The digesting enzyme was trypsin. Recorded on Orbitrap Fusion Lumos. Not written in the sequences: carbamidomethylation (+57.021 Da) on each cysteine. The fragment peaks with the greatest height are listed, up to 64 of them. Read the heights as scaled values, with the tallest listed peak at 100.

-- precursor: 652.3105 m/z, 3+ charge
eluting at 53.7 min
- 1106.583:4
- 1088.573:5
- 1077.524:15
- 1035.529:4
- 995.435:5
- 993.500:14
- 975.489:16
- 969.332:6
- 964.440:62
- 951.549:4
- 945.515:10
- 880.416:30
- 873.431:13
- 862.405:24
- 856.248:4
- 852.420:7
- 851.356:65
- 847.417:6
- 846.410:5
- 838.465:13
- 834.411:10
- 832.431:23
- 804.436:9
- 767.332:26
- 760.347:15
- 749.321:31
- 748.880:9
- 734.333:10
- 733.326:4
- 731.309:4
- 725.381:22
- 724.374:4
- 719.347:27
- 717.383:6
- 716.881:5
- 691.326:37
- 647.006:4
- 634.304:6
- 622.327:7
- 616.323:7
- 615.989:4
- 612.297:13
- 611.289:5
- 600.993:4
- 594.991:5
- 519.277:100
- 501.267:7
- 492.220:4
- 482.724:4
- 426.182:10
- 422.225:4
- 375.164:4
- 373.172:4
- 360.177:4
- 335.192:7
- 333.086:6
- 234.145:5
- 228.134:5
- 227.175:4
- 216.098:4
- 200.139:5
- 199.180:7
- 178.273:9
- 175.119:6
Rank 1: unidentified